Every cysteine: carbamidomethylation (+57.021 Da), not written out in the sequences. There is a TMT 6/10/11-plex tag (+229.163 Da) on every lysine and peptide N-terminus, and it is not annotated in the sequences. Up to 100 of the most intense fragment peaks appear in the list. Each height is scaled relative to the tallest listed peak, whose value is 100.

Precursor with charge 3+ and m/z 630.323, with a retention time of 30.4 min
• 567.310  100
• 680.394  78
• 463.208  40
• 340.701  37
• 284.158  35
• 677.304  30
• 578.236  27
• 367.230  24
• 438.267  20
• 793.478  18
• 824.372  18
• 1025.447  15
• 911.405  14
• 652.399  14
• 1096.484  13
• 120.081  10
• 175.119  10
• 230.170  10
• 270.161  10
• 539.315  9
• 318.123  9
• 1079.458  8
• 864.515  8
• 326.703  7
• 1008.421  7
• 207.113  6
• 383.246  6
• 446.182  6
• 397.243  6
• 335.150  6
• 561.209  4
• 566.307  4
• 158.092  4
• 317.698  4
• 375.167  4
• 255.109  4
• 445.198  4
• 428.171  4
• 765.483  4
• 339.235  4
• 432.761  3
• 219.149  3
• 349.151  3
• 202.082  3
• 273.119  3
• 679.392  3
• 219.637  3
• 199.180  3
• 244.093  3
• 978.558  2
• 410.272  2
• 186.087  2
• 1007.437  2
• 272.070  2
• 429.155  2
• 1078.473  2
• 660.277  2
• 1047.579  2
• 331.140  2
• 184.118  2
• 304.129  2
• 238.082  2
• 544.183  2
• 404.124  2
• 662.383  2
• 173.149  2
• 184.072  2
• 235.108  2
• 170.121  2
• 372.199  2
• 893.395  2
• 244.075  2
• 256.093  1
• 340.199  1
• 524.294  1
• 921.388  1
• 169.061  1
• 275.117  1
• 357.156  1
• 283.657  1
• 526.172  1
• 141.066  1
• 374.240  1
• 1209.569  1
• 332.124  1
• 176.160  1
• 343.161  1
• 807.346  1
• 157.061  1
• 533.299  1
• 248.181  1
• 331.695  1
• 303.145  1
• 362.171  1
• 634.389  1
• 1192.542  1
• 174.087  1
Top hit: HAELIANSFVDQCR
Conf.: 99%
Modifications: only the fixed ones; Chemical formula: C78[13C]4H130N23[15N]O25S; Protein: Ataxin-10 (Atxn10, Q9ER24); Residues: 271-284; Taxon: Rattus norvegicus; Measured neutral mass: 1887.947 Da
Annotated peaks: 567.310 (b3), 680.394 (b4), 463.208 (y3), 340.701 (b4++), 284.158 (b3++), 677.304 (y5), 578.236 (y4), 367.230 (b1), 438.267 (b2), 793.478 (b5), 824.372 (y6), 1025.447 (y8), 911.405 (y7), 652.399 (a4), 1096.484 (y9), 120.081 (immonium F), 175.119 (y1), 230.170 (whole tag), 539.315 (a3), 318.123 (y2-NH3), 1079.458 (y9-NH3), 864.515 (b6), 1008.421 (y8-NH3), 207.113 (int SF-CO), 446.182 (y3-NH3), 397.243 (b5++), 335.150 (y2), 561.209 (y4-NH3), 158.092 (y1-NH3), 255.109 (int ANS-H2O), 445.198 (y3-H2O), 765.483 (a5), 339.235 (a1), 432.761 (b6++), 349.151 (int NSF), 202.082 (int NS), 273.119 (int ANS), 219.637 (b2++), 244.093 (int DQ), 978.558 (b7), 410.272 (a2), 186.087 (int AN), 1007.437 (y8-H2O), 1078.473 (y9-H2O), 660.277 (y5-NH3), 1047.579 (b8-H2O), 331.140 (int NSF-H2O), 184.118 (b1++), 404.124 (int DQC), 662.383 (b4-H2O), 184.072 (int NS-H2O), 235.108 (int SF), 893.395 (y7-H2O), 524.294 (b8-H2O++), 1209.569 (y10), 343.161 (int VDQ), 807.346 (y6-NH3), 533.299 (b8++), 331.695 (b4-H2O++), 362.171 (int FVD), 1192.542 (y10-NH3), 174.087 (int NS-CO)

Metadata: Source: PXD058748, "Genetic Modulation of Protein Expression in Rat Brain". Origin (species): Rattus norvegicus. Recorded for this sample: material: whole brain. Digestion: trypsin. The instrument was Orbitrap Fusion, and the fragmentation method was HCD.